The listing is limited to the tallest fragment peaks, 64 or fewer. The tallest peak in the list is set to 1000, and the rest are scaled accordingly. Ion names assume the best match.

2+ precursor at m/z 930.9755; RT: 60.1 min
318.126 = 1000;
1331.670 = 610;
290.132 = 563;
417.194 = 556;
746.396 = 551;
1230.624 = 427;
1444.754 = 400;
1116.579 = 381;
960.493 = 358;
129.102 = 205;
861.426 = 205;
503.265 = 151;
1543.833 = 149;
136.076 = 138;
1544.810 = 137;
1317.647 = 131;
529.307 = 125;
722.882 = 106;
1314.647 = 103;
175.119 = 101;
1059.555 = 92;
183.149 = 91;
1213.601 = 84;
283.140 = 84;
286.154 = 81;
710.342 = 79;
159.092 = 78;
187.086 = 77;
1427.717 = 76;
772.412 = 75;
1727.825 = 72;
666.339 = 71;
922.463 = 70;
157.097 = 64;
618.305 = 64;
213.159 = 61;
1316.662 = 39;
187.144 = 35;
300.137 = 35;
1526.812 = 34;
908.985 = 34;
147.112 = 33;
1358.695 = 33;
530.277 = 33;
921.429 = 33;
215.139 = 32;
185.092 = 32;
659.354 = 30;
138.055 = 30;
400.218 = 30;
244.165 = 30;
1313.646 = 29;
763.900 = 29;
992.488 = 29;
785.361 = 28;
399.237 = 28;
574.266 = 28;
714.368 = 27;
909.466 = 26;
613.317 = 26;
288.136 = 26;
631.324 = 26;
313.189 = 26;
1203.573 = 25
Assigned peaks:
* 147.112 = y1 +K
* 503.265 = y4 +PC(cam)V
* 746.396 = y6 +SR
* 861.426 = y7 +D
* 960.493 = y8 +V
* 1059.555 = y9 +V
* 1116.579 = y10 +G
* 1230.624 = y11 +N
* 1331.670 = y12 +T
* 666.339 = y12++
* 1444.754 = y13 +L
* 722.882 = y13++
* 1543.833 = y14 +V
* 772.412 = y14++
* 318.126 = b2 +MW
* 417.194 = b3 +V
* 530.277 = b4 +L
* 631.324 = b5 +T
* 1358.695 = b12
* 129.102 = y1-H2O
* 1213.601 = y11-NH3
* 1313.646 = y12-H2O
* 1314.647 = y12-NH3
* 1427.717 = y13-NH3
* 714.368 = y13-NH3++
* 1526.812 = y14-NH3
* 763.900 = y14-NH3++
* 613.317 = b5-H2O
* 785.361 = b7-NH3
* 290.132 = a2
* 922.463 = parent-NH3++
* 157.097 = int. GV
* 187.144 = int. LT-CO
* 213.159 = int. VL
* 215.139 = int. LT
* 286.154 = int. WV
* 399.237 = int. WVL
* 159.092 = W immonium
Ranking:
* MWVLTNGVVDSRPC(cam)VK, probability 0.99
Chemical formula: C81H133N23O23S2
Calculated mass: 1859.9386 Da
Error: -1.2 ppm
Cleavages seen: 11 of 15
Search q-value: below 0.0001

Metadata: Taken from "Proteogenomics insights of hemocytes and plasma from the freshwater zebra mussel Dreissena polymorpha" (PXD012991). Sample from Dreissena polymorpha. The sample was digested using trypsin. The instrument was Q Exactive.